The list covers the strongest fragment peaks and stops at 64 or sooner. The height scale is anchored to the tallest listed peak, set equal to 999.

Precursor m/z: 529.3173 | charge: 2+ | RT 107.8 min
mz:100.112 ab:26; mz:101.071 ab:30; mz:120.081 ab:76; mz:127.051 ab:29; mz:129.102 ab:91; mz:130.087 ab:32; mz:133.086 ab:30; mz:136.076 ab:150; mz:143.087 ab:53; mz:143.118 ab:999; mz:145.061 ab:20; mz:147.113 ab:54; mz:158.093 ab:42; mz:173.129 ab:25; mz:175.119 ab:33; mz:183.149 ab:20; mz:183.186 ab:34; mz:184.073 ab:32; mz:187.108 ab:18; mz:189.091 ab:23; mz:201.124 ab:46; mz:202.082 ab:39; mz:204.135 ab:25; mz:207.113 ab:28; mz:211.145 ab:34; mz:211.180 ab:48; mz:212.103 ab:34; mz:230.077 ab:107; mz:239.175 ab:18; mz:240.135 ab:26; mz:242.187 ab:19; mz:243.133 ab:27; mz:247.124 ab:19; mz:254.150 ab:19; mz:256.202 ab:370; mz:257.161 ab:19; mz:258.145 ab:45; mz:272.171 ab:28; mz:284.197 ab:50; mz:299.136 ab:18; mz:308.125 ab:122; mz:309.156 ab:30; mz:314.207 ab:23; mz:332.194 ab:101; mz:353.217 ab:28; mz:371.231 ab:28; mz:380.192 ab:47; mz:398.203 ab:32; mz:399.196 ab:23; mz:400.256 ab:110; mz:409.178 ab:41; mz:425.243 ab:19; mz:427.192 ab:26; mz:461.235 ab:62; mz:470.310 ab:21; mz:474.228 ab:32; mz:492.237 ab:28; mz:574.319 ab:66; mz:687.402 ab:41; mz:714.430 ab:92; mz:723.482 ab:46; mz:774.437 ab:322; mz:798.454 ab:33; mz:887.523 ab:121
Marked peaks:
imm Q	101.071
y1-H2O	129.102
y1-NH3	130.087
a1	143.118
y1	147.113
internal LS-CO	173.129
internal LS	201.124
internal LE	243.133
a2	256.202
y2-H2O	257.161
y2-NH3	258.145
b2	284.197
internal LSL	314.207
y3	332.194
b3-H2O	353.217
b3	371.231
y4	461.235
y5	574.319
y6	687.402
y7	774.437
y8	887.523
Best hit: (cam)-ILSLLEGQK
Certainty: fairly high, 90%
Next best: -
Mass error: +2.0 ppm
Intensity explained: 60%
Backbone bonds with an ion: 7 of 8
Measured neutral mass: 1056.620 Da
Stretches of unproven order: G7-Q8

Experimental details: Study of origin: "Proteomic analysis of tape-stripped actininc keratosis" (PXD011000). Sample species: Homo sapiens. Conditions of this sample: material: skin stratum corneum (tape strip); clinical group: actinic keratosis lesion. The digesting enzyme was trypsin. Instrument = Q Exactive; fragmentation = HCD.